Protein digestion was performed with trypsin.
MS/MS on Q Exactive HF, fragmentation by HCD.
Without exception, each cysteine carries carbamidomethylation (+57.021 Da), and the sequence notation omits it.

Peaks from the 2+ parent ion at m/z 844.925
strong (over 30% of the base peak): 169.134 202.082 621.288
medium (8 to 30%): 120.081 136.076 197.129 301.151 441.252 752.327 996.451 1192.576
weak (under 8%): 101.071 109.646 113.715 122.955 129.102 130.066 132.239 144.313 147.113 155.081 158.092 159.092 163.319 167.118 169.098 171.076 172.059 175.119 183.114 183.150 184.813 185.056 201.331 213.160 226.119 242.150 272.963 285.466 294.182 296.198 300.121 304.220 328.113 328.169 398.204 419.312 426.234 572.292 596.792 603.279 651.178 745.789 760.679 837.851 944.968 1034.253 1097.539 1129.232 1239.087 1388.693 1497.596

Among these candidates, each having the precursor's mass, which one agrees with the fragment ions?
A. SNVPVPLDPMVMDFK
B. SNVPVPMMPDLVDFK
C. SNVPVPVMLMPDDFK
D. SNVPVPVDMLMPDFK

The answer is SNVPVPVMLMPDDFK, option C.

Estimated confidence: 99%
Ion assignments: 147.113 [y1]; 294.182 [y2]; 621.288 [y5]; 752.327 [y6]; 996.451 [y8]; 1192.576 [y10]; 596.792 [y10^2+]; 1388.693 [y12]; 202.082 [b2]; 301.151 [b3]; 398.204 [b4]; 129.102 [y1-H2O]; 603.279 [y5-H2O]; 185.056 [b2-NH3]; 169.134 [int VP-CO]; 197.129 [int VP]; 296.198 [int VPV]; 328.113 [int PDD]; 328.169 [int PVM]; 441.252 [int PVML]; 572.292 [int PVMLM]; 120.081 [imm. F]